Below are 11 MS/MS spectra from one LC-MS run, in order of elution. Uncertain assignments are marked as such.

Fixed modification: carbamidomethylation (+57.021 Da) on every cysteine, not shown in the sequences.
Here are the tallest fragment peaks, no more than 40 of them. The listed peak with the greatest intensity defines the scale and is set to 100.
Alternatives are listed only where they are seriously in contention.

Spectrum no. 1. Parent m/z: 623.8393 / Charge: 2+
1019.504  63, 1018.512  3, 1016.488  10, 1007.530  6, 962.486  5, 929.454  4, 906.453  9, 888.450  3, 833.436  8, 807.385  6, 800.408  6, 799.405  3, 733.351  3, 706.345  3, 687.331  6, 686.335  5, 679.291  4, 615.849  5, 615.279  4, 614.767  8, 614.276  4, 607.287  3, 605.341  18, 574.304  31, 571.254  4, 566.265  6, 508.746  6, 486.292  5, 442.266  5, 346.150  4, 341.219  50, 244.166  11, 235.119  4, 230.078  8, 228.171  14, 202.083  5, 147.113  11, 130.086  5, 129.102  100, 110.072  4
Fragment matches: {"y_1": 147.113, "y_2": 244.166, "y_3": 341.219, "y_4": 442.266, "y_7": 833.436, "y_8": 962.486, "y_9": 1019.504, "y_10++": 574.304, "b_2": 228.171, "b_6": 706.345, "b_8": 906.453, "y_1-H2O": 129.102, "y_1-NH3": 130.086, "b_8-H2O": 888.450}
Candidates:
  VKGEYEVTPPK: very high
Intensity explained: 69%
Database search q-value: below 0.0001
Precursor neutral mass: 1245.664 Da

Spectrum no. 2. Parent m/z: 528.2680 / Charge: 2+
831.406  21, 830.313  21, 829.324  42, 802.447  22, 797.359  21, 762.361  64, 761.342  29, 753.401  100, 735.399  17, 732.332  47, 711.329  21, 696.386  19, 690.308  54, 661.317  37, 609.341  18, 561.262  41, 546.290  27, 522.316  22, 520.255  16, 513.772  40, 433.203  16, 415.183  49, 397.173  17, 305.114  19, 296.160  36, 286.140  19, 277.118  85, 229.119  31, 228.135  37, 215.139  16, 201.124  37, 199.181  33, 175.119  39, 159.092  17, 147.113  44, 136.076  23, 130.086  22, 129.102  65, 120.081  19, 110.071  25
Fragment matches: {"y_1": 147.113, "y_1-H2O": 129.102, "y_1-NH3": 130.086, "imm. H": 110.071, "imm. W": 159.092}
Candidates:
  WNVDSIHGK: low
Precursor neutral mass: 1054.521 Da

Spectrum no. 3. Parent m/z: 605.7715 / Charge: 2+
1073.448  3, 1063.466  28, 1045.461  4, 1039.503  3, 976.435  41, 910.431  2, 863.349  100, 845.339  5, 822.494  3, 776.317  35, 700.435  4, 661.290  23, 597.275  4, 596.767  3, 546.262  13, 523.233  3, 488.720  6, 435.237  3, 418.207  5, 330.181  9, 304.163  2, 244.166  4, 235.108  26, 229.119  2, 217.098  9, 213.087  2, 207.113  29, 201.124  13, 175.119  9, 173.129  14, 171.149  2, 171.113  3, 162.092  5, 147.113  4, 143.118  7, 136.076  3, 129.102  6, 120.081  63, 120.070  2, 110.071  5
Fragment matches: {"y_1": 175.119, "y_2": 304.163, "y_3": 418.207, "y_4": 546.262, "y_5": 661.290, "y_6": 776.317, "y_7": 863.349, "y_8": 976.435, "y_8++": 488.720, "y_9": 1063.466, "b_2": 235.108, "y_7-H2O": 845.339, "y_9-H2O": 1045.461, "y_9-H2O++": 523.233, "b_2-H2O": 217.098, "b_3-H2O": 330.181, "a_2": 207.113, "p-H2O++": 596.767, "internal-SL-CO": 173.129, "internal-SL": 201.124, "imm. F": 120.081, "p-H2O++ 13C": 597.275}
Candidates:
  FSLSDDQNER: very high
Intensity explained: 87%
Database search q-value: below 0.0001
Precursor neutral mass: 1209.528 Da

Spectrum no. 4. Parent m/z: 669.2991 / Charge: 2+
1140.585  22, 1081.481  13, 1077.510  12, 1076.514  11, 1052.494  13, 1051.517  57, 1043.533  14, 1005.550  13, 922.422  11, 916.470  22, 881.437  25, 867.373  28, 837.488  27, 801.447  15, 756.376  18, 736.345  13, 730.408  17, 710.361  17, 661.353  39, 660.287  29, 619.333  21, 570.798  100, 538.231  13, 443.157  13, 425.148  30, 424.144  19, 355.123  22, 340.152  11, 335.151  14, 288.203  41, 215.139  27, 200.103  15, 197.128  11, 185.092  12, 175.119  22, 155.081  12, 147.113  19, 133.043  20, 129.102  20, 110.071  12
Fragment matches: {"y_1": 147.113, "y_6": 730.408, "y_7": 801.447, "y_8": 916.470, "y_9": 1076.514, "y_1-H2O": 129.102, "p-NH3++": 660.287, "imm. C(cam)": 133.043, "y_9 13C": 1077.510}
Candidates:
  EMCDADQVQLK at M+1: high
Intensity explained: 19%
Precursor neutral mass: 1336.584 Da (M+1 peak)

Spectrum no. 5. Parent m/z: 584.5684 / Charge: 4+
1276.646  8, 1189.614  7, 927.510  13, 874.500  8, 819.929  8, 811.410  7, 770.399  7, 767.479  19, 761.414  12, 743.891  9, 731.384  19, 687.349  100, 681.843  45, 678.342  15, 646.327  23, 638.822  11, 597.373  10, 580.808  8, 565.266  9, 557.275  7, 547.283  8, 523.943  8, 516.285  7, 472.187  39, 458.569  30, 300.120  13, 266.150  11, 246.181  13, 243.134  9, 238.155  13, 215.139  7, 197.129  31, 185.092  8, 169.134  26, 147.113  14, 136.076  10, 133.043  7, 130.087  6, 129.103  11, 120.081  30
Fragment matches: {"y_8++": 516.285, "y_9++": 580.808, "y_10++": 646.327, "y_11++": 681.843, "y_12++": 731.384, "b_7": 761.414, "b_8": 874.500, "y_4-NH3++": 266.150, "imm. F": 120.081, "imm. Y": 136.076}
Candidates:
  KDLLFGSIVAMEEPTRPIYR: high
Intensity explained: 27%
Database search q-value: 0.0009
Precursor neutral mass: 2334.244 Da

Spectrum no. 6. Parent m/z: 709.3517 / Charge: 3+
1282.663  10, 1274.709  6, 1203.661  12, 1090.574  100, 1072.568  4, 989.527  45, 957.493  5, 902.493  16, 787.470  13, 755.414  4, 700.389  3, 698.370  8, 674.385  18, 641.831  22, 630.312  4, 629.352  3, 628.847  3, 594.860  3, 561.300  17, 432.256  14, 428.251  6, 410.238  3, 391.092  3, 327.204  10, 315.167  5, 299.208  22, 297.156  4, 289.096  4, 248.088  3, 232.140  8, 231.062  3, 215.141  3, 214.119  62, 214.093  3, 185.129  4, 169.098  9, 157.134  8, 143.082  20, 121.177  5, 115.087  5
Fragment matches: {"y_7": 957.493, "y_10": 1282.663, "y_10++": 641.831, "y_11++": 698.370, "b_2": 231.062, "b_3": 391.092}
Candidates:
  DDCQVILPEVFEIQHQR: high
Intensity explained: 10%
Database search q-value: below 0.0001
Precursor neutral mass: 2125.033 Da
Another precursor seems to contribute: AAAITSDLLESLGR (2+), giving b_2 143.082, b_3 214.119, y_2 232.140, b_4 327.204, b_5 428.251, y_4 432.256, y_5 561.300, b_7 630.312, y_6 674.385, y_7 787.470, y_8 902.493, y_9 989.527, y_10 1090.574, y_11 1203.661

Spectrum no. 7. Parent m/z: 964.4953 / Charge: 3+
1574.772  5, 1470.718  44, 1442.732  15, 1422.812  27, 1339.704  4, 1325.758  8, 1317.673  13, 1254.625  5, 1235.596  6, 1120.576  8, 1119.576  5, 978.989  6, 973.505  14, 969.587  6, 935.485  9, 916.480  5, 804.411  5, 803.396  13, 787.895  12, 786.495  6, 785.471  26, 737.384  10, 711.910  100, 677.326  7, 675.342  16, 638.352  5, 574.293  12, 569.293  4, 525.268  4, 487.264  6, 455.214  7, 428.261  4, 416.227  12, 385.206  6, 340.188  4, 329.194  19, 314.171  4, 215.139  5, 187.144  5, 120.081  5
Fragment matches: {"y_3": 329.194, "y_4": 416.227, "y_5": 487.264, "y_6": 574.293, "y_7": 675.342, "y_8": 803.396, "y_9": 916.480, "y_10": 973.505, "y_11": 1120.576, "y_12": 1235.596, "y_15": 1574.772, "y_15++": 787.895, "y_19++": 978.989, "b_3": 314.171, "b_4": 385.206, "b_6": 569.293, "b_8": 737.384, "b_10": 935.485, "b_12": 1119.576, "b_14": 1317.673, "internal-PLE": 340.188, "internal-PLED": 455.214, "imm. F": 120.081}
Candidates:
  LAEAPSPAPTPSPTPLEDFGLQTSASPGR: high
Intensity explained: 42%
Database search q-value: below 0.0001
Precursor neutral mass: 2890.464 Da

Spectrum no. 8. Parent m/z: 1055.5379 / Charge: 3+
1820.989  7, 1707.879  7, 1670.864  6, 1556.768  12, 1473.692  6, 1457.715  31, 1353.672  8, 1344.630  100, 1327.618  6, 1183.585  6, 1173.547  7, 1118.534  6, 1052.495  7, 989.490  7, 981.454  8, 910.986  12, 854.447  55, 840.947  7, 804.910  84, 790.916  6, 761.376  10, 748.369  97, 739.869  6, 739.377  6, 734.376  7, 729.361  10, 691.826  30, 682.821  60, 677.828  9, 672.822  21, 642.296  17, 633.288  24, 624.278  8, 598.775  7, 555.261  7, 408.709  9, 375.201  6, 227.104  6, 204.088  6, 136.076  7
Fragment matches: {"y_3": 375.201, "y_7": 761.376, "y_9": 989.490, "y_10": 1118.534, "y_12": 1344.630, "y_12++": 672.822, "y_13": 1457.715, "y_13++": 729.361, "y_14": 1556.768, "b_10": 981.454, "b_12++": 555.261, "b_13++": 598.775, "b_14++": 642.296, "b_15++": 691.826, "b_16++": 748.369, "b_17++": 804.910, "b_18": 1707.879, "b_18++": 854.447, "b_19++": 910.986, "b_14-H2O++": 633.288, "b_15-H2O++": 682.821, "internal-PE": 227.104, "imm. Y": 136.076}
Candidates:
  HYASHTGGAVGASSVLLVLPEELDSEAVNNK: high
Intensity explained: 84%
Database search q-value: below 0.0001
Precursor neutral mass: 3163.592 Da

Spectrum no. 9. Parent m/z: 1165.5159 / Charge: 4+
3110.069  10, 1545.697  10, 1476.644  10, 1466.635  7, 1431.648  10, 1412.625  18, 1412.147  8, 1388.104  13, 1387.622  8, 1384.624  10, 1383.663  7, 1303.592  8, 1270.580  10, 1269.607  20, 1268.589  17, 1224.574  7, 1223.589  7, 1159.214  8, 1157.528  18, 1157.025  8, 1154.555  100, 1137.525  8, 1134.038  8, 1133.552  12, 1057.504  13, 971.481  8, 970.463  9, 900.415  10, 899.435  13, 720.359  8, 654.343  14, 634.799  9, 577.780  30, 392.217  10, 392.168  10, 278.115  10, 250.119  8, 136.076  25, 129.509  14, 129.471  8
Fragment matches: {"y_4": 392.217, "y_6": 654.343, "y_8": 899.435, "y_9": 970.463, "y_10": 1057.504, "y_11": 1154.555, "y_11++": 577.780, "y_12": 1268.589, "y_12++": 634.799, "y_13": 1431.648, "y_14": 1545.697, "b_6": 720.359, "b_23++": 1384.624, "y_23-NH3++": 1270.580, "b_9-H2O": 1137.525, "b_11-H2O": 1383.663, "internal-NY-CO": 250.119, "internal-NY": 278.115, "imm. Y": 136.076}
Candidates:
  LYDINTFQCFVSCNPQDQHTDAICSVNYNPSANMYVTGSK: high
Intensity explained: 59%
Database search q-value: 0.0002
Precursor neutral mass: 4658.034 Da

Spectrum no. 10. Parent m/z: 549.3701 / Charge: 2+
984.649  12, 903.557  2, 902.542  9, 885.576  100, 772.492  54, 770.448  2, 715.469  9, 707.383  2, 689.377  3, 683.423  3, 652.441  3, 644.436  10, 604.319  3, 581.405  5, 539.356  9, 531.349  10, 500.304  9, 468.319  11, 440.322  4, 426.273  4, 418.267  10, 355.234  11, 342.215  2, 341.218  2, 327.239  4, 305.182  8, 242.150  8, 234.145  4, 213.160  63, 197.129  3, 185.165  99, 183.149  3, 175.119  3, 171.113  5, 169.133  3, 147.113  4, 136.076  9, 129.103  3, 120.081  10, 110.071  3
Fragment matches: {"y_1": 147.113, "y_2": 234.145, "y_3": 305.182, "y_4": 418.267, "y_5": 531.349, "y_6": 644.436, "y_7": 715.469, "y_8": 772.492, "y_9": 885.576, "y_10": 984.649, "b_2": 213.160, "y_1-H2O": 129.103, "a_2": 185.165, "internal-LG": 171.113, "internal-LGA": 242.150, "internal-VLGA": 341.218, "internal-LGAI": 355.234}
Candidates:
  IVLGAILLASK: very high
Intensity explained: 79%
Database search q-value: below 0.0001
Precursor neutral mass: 1096.726 Da

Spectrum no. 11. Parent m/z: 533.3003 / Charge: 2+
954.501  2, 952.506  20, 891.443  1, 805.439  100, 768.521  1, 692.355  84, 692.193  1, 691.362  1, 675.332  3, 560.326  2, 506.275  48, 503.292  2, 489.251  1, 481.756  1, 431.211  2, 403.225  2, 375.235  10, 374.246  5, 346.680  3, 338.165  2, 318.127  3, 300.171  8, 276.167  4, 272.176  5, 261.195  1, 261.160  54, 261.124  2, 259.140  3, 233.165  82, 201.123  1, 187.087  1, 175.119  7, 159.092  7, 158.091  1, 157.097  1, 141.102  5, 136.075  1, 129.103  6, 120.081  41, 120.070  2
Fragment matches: {"y_1": 175.119, "y_2": 276.167, "y_3": 375.235, "y_4": 506.275, "y_5": 692.355, "y_5++": 346.680, "y_6": 805.439, "y_6++": 403.225, "y_7": 952.506, "b_2": 261.160, "b_3": 374.246, "b_4": 560.326, "b_5": 691.362, "y_1-NH3": 158.091, "y_2-NH3": 259.140, "y_4-NH3": 489.251, "y_5-NH3": 675.332, "y_5-NH3++": 338.165, "a_2": 233.165, "internal-VT": 201.123, "internal-LW-CO": 272.176, "internal-LW": 300.171, "internal-WM": 318.127, "internal-LWM": 431.211, "imm. F": 120.081, "imm. W": 159.092}
Candidates:
  LFLWMVTR: very high
Intensity explained: 95%
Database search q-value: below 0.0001
Precursor neutral mass: 1064.586 Da

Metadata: Biological source: Mus musculus. Recorded for this sample: material: primary myoblasts; genotype: floxed control (Tnf flox); time: 2 days differentiation; extract: nuclear protein fraction. Proteolytic enzyme: trypsin. Fragmentation was carried out by HCD, with Orbitrap Exploris 480 as the instrument.